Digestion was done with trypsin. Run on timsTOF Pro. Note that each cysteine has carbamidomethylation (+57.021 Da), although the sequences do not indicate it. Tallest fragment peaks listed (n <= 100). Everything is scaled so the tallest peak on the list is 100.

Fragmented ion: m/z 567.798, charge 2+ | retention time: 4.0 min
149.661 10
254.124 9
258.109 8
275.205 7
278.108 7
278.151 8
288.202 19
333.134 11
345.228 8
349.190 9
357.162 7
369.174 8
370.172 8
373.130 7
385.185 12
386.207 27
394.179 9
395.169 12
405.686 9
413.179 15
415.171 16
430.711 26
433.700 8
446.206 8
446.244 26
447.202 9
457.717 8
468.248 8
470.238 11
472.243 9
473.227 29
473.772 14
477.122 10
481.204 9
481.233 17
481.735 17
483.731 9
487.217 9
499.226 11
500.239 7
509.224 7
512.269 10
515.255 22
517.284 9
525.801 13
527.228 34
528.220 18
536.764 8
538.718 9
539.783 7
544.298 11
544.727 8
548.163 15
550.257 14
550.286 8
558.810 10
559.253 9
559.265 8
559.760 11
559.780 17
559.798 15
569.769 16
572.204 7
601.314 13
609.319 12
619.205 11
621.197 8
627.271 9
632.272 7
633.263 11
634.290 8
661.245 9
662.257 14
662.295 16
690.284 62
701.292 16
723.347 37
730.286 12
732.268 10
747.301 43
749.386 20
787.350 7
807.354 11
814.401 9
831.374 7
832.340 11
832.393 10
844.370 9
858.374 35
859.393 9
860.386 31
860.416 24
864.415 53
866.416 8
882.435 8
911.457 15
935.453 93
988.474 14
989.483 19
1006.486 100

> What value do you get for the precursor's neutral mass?
M = (m/z − 1.00728) × 2 = 1133.581 Da.

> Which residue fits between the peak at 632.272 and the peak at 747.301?
The match is aspartate (D): gap 115.029, residue mass 115.027.

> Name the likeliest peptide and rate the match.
{"KAADMDDLKK": "99%"}

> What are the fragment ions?
y9	1006.486
y8	935.453
y7	864.415
b7	747.301
b8	860.386
b4	386.207
y6	749.386
b9	988.474
y5-NH3	601.314
b5-H2O	499.226
a8	832.393
internal DDLK	472.243
b4-NH3	369.174
internal AAD	258.109
b6	632.272
y2	275.205